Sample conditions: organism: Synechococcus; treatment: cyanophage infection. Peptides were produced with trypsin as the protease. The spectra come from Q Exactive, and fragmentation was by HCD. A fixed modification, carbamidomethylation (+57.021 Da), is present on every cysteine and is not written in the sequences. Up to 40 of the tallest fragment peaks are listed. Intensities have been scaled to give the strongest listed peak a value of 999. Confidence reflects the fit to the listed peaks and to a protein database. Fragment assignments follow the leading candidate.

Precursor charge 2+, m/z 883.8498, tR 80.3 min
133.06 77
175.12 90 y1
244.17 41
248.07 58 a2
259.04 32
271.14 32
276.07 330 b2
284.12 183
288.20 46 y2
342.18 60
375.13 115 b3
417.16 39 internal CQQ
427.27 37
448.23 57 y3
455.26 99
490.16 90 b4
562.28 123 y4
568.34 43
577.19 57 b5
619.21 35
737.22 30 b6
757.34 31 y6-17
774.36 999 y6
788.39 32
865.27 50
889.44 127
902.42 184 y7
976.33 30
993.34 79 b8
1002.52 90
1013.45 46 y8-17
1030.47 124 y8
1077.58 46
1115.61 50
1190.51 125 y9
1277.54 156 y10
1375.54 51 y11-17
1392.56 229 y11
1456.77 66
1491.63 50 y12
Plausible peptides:
1) DCVDSCQQPDNCLR	99%
Bonds covered: 11 of 13 | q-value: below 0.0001 | Residues the ladder does not order: D1-C2, P9-D10